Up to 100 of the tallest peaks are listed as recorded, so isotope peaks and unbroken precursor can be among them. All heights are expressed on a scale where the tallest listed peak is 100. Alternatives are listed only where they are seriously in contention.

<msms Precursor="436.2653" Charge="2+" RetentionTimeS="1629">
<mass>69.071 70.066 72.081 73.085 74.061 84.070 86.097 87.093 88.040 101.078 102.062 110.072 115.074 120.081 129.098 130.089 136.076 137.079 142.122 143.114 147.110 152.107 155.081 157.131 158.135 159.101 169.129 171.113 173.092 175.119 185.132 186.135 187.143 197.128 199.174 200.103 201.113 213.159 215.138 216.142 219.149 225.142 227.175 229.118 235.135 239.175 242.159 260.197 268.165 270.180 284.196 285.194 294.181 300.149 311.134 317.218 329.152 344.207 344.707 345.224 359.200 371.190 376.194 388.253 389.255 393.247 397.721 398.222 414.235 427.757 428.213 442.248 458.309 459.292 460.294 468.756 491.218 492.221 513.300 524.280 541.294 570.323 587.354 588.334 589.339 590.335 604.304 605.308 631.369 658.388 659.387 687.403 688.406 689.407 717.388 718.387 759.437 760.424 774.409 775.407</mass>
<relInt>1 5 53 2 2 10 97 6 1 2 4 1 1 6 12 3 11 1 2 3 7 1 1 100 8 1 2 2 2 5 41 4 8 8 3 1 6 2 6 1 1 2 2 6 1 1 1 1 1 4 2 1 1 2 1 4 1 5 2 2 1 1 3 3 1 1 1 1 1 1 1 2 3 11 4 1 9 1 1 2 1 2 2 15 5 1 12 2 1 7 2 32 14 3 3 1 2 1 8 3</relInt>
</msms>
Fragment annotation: 147.110 y1 +K, 260.197 y2 +L, 317.218 y3 +G, 388.253 y4 +A, 459.292 y5 +A, 588.334 y6 +E, 687.403 y7 +V, 344.207 y7^2+, 284.196 b3 +AIV, 570.323 y6-H2O, 157.131 a2, 427.757 parent-NH3^2+, 171.113 internal-GL, 200.103 internal-AAG, 213.159 internal-IV, 229.118 internal-VE, 371.190 internal-VEAA, 72.081 immonium V, 86.097 immonium L/I, 73.085 immonium V 13C, 158.135 a2 13C, 344.707 y7^2+ 13C, 389.255 y4 13C, 460.294 y5 13C, 589.339 y6 13C, 688.406 y7 13C, 689.407 y7 13C2
Peptide: AIVEAAGLK
ID confidence: 99%
Modifications: none
Formula: C39H70N10O12
Calculated mass: 870.5175 Da
Backbone bonds with an ion: 7 of 8
Source protein: 2-iminobutanoate/2-iminopropanoate deaminase (ridA, P0AF93)
Position in protein: 59-67
Precursor neutral mass: 870.516 Da
Order not fixed by the main ion series: A1-I2
Another precursor seems to contribute: LTAEIVAR, charge 2, m/z 436.76; its peaks: 175.119 y1, 215.138 b2, 345.224 y3, 458.309 y4, 587.354 y5, 658.388 y6, 759.437 y7

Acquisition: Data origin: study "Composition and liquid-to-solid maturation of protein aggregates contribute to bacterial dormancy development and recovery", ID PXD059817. Material from Escherichia coli was analysed. The study examines how protein aggregation, especially of energy-related proteins, drives ATP depletion and dormancy in Escherichia coli, and how aggregates mature from liquid-like condensates to solid aggregates during the transition from persister to viable-but-nonculturable state. Insoluble protein aggregates were isolated from cultures and analysed by proteomics; only one run is deposited. Protein digestion was performed with trypsin. Instrument | Q Exactive HF.